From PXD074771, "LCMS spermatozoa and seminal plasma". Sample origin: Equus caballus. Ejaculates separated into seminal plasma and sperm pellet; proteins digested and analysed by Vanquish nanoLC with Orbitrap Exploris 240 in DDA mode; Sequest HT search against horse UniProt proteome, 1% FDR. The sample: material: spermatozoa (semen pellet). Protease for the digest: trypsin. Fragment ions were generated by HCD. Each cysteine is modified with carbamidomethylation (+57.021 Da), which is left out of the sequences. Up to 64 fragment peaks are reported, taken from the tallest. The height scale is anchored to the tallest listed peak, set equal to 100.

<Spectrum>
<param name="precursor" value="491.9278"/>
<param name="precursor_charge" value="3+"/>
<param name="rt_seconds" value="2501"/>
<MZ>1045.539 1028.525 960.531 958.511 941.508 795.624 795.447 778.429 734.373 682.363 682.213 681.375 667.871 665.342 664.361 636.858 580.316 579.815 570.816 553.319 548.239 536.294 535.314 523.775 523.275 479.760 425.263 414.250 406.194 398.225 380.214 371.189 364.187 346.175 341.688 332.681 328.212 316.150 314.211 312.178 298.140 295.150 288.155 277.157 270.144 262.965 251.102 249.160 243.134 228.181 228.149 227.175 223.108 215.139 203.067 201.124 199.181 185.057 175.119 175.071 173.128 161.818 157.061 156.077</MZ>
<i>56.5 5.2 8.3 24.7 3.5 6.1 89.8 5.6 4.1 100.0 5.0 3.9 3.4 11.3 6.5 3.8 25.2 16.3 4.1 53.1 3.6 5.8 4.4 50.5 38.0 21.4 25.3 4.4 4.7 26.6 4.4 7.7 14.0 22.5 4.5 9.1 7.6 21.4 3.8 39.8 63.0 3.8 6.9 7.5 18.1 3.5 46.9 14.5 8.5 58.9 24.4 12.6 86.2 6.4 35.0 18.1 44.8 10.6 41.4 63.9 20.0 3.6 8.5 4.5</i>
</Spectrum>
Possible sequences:
- DSLISYLEQIHR [99%]
PTMs: none
Formula: C65H104N18O21
Precursor error: -0.5 ppm
Explained intensity: 80%
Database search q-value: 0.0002
Taxon: Equus caballus
Peak annotations: 682.363 is y5 | 795.447 is y6 | 223.108 is int SY-CO | 175.071 is a2 | 298.140 is b3-H2O | 1045.539 is y8 | 553.319 is y4 | 251.102 is int SY | 199.181 is int LI-CO | 175.119 is y1 | 312.178 is y2 | 523.275 is y8^2+ | 203.067 is b2 | 398.225 is y6^2+ | 425.263 is y3 | 958.511 is y7 | 346.175 is int ISY-H2O | 316.150 is b3 | 479.760 is y7^2+ | 173.128 is int SL-CO | 201.124 is int SL | 579.815 is y9^2+ | 249.160 is int YL-CO | 364.187 is int ISY | 227.175 is int LI | 665.342 is y5-NH3 | 185.057 is b2-H2O | 332.681 is y5-H2O^2+ | 243.134 is int LE | 371.189 is int LEQ | 277.157 is int YL | 288.155 is a3 | 215.139 is int LE-CO | 536.294 is y4-NH3 | 778.429 is y6-NH3 | 1028.525 is y8-NH3 | 406.194 is int YLE | 341.688 is y5^2+ | 570.816 is y9-H2O^2+ | 295.150 is y2-NH3